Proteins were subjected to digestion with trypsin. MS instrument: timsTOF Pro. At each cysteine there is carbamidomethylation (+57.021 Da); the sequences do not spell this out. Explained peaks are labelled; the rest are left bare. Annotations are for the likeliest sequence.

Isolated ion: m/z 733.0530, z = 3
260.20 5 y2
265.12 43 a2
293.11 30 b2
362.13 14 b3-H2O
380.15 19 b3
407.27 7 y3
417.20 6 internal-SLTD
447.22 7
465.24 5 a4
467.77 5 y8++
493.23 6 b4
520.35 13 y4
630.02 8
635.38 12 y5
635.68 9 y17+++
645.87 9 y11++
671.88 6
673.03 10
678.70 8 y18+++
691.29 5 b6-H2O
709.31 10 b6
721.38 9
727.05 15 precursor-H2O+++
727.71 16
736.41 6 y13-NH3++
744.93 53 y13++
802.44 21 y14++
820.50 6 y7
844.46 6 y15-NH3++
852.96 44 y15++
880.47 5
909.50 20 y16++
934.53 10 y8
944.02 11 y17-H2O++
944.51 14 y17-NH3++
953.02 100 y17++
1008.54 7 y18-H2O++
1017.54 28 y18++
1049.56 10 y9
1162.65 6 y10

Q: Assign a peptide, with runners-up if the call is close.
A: YESLTDPTKLDNGKDLFIK
Assignment confidence: firm, 99%